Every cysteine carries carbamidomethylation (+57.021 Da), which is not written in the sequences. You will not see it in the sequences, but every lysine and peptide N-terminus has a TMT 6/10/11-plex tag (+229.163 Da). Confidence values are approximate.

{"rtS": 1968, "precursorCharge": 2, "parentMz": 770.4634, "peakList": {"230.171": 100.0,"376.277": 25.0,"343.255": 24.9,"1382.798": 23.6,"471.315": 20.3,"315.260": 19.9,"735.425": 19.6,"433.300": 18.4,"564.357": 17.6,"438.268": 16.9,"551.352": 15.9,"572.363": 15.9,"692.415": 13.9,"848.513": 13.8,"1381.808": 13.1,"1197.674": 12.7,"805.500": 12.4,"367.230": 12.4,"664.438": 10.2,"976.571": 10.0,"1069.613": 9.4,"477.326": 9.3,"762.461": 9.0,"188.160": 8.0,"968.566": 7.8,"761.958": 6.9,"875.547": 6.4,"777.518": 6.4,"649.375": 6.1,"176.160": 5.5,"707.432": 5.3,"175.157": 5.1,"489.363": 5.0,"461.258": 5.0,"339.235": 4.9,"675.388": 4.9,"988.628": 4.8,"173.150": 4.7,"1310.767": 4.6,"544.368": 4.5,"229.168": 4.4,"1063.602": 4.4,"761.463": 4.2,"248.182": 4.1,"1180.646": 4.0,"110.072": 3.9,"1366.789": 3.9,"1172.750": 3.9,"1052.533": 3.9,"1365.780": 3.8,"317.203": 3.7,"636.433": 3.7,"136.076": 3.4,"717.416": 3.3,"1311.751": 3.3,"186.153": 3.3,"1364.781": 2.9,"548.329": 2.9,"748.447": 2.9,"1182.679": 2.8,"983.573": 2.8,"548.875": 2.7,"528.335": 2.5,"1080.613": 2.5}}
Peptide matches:
1. IQTYLQSTK [0.99]
Elemental formula: C64[13C]8H120N14[15N]2O20 | Calculated mass: 1538.9074 Da | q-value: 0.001 | From protein: UMP-CMP kinase (CMPK1, P30085) | Protein positions: 152-160 | Taxon: Homo sapiens | Neutral mass: 1538.912 Da | Order taken from the database: none
Explained peaks:
136.076 → imm(Y)
230.171 → whole tag
315.260 → a(1)
343.255 → b(1)
376.277 → y(1)
471.315 → b(2)
477.326 → y(2)
544.368 → a(3)
564.357 → y(3)
572.363 → b(3)
675.388 → y(4)-NH3
692.415 → y(4)
707.432 → a(4)
717.416 → b(4)-H2O
735.425 → b(4)
761.463 → precursor-H2O++
761.958 → precursor-NH3++
762.461 → precursor-NH3++ isotope
805.500 → y(5)
848.513 → b(5)
968.566 → y(6)
976.571 → b(6)
1063.602 → b(7)
1069.613 → y(7)
1180.646 → y(8)-NH3
1197.674 → y(8)

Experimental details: The sample was prepared from Homo sapiens. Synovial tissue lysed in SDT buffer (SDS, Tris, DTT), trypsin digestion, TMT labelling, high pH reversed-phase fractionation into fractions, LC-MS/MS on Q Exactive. The sample: run type: fraction series; material: synovial tissue; mixed groups: rheumatoid arthritis pools and osteoarthritis pools; extract: high pH reversed-phase peptide fraction. The proteins underwent trypsin digestion. Recorded with HCD fragmentation (instrument: Q Exactive).